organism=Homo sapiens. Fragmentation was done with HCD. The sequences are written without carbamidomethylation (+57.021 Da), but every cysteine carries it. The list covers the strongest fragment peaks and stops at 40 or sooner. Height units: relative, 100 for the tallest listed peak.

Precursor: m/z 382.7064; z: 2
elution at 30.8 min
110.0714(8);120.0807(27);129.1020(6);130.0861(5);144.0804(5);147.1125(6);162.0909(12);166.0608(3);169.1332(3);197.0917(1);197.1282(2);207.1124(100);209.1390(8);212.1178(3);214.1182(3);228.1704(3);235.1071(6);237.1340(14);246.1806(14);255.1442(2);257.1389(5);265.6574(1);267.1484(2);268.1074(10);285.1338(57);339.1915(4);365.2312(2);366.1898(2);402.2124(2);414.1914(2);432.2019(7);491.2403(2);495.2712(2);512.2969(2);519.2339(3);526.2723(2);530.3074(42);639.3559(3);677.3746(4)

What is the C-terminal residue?
K, lysine.

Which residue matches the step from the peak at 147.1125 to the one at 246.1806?
With a residue mass of 99.0684, valine (V) matches the gap of 99.0681.

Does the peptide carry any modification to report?
No modification to report.

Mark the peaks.
147.11 y1 | 246.18 y2 | 530.31 y4 | 265.66 y4^2+ | 677.37 y5 | 339.19 y5^2+ | 235.11 b2 | 519.23 b4 | 129.10 y1-H2O | 130.09 y1-NH3 | 228.17 y2-H2O | 365.23 y3-H2O | 512.30 y4-H2O | 207.11 a2 | 491.24 a4 | 209.14 HV-CO internal | 237.13 HV internal | 257.14 FH-CO internal | 285.13 FH internal | 432.20 FFH internal | 110.07 immonium H | 120.08 immonium F

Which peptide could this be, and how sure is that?
* SFFHVK (confidence 90%)

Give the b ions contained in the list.
b2 and b4.

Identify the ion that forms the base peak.
m/z 207.1124 is assigned as a2, that is, the first 2 residues (SF), charge 1+, minus CO.